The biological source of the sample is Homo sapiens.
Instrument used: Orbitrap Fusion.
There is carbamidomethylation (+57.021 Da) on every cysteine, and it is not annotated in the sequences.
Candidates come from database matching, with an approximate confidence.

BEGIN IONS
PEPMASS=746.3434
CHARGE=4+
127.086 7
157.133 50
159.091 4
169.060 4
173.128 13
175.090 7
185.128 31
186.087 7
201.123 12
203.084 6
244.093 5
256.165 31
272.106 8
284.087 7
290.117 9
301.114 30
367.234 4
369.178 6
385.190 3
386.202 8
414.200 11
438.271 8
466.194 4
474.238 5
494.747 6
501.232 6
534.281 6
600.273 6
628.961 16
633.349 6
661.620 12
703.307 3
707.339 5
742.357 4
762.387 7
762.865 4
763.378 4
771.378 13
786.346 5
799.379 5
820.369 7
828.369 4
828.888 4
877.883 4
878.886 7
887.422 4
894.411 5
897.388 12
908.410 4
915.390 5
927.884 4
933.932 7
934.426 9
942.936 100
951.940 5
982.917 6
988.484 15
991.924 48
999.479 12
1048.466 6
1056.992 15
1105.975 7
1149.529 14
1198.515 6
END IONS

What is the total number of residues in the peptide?
Number of residues: 26.

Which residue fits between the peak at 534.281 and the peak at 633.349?
Measured gap 99.068 versus residue mass 99.068: a match to valine (V).

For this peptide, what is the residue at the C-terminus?
Lysine (K)

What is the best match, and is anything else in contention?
{"AIAMSLGQDIPMDQRAES[Phospho]PEEVACRK": "99%"}

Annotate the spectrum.
a2 (157.13), int(SL-28) (173.13), int(AM-28) (175.09), b2 (185.13), int(GQ) (186.09), int(SL) (201.12), int(AM) (203.08), int(QD) (244.09), b3 (256.17), int(AMS-18) (272.11), int(AMS) (290.12), int(GQD) (301.11), int(SLGQ) (386.20), int(LGQD) (414.20), b5 (474.24), y8^2 (494.75), y4 (534.28), y5 (633.35), y16^3 (661.62), y6 (762.39), y6 M+1 (763.38), y13-98^2 (771.38), y13^2 (820.37), y14-98^2 (828.89), y14^2 (877.88), b9 (887.42), y15-98^2 (894.41), y16-98^2 (942.94), y16-18^2 (982.92), y8 (988.48), y16^2 (991.92), y17-98^2 (999.48), y17^2 (1048.47), y18-98^2 (1056.99), y18^2 (1105.98), y20-98^2 (1149.53), y20^2 (1198.52)

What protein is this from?
E3 ubiquitin-protein ligase HUWE1 (HUWE1, Q7Z6Z7), residues 1378 to 1403.